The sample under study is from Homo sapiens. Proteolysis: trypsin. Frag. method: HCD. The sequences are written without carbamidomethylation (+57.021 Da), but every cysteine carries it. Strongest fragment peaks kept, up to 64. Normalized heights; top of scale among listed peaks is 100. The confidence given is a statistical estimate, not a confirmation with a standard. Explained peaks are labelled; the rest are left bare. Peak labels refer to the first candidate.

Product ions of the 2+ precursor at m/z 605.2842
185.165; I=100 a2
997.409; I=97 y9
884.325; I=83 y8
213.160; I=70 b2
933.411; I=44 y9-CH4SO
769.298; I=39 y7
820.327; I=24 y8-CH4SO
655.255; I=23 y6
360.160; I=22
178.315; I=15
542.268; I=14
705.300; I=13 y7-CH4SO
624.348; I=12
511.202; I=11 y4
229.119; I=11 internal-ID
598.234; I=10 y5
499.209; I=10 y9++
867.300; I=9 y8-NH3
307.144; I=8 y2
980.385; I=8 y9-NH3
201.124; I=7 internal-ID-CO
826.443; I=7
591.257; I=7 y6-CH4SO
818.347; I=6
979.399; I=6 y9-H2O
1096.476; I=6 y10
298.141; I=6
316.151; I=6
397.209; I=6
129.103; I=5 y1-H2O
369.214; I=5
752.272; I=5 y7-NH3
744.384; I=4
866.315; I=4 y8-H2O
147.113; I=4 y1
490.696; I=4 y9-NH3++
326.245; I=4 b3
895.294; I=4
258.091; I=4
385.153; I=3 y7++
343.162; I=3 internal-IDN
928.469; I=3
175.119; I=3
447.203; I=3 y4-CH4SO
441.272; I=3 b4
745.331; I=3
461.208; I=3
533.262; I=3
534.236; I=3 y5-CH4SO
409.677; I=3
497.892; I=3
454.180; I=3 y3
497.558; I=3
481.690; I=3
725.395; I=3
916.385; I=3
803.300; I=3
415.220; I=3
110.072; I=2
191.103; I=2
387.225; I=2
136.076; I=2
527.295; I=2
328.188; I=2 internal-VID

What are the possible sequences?
LVIDNGSGM[Oxidation]CK
Estimated confidence: confident, 99%

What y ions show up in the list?
y1, y2, y3, y4, y5, y6, y7, y8, y9 and y10.

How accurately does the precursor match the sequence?
The mass error is +0.7 ppm, as the calculated m/z is 605.2837.